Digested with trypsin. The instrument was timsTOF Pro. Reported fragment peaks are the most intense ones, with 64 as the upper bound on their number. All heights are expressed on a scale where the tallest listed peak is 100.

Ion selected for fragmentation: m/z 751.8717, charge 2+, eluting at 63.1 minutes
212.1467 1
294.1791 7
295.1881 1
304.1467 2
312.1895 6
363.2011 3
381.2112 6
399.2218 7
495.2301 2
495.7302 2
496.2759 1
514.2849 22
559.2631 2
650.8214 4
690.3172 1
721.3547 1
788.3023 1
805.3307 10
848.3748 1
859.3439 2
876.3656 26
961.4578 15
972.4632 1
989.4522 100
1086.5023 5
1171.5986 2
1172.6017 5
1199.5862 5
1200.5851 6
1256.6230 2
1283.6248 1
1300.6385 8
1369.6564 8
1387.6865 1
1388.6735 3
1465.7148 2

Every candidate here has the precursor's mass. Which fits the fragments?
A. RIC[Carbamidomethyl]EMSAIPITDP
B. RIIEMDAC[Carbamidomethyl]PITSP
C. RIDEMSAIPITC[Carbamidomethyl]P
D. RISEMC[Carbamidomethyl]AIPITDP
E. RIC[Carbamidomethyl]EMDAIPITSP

E. b and y ions matched: 6 for A, 9 for B, 1 for C, 4 for D and 11 for E.

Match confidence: 0.99
Explained peaks: 304.1467: y3, 514.2849: y5, 559.2631: b4, 805.3307: b6, 876.3656: b7, 989.4522: b8, 495.2301: b8²⁺, 1086.5023: b9, 1199.5862: b10, 1300.6385: b11, 650.8214: b11²⁺, 399.2218: y4-H2O, 496.2759: y5-H2O, 788.3023: b6-NH3, 859.3439: b7-NH3, 1369.6564: b12-H2O, 848.3748: a7, 961.4578: a8, 1171.5986: a10, 294.1791: int. PIT-H2O, 312.1895: int. PIT, 495.7302: b8²⁺ M+1, 1200.5851: b10 M+1